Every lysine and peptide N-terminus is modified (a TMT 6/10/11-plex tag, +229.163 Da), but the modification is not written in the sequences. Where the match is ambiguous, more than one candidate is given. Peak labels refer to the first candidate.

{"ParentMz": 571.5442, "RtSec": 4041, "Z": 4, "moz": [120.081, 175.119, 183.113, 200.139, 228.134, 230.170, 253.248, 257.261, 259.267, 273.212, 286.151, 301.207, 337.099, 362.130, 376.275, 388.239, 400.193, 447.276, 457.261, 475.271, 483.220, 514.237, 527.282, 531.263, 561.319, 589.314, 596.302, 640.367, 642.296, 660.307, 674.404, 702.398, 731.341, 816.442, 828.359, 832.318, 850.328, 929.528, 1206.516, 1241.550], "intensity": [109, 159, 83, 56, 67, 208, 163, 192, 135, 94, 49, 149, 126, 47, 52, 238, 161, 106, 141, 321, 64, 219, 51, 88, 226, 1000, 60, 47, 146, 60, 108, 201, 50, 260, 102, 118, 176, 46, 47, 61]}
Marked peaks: none
Putative peptide: unidentified
Neutral mass: 2282.148 Da

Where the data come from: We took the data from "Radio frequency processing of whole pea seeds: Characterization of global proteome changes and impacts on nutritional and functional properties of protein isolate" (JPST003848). The sample originates from Lathyrus oleraceus subsp. oleraceus. The sample: material: seed protein isolate. The digesting enzyme was trypsin. Instrument used: Q Exactive.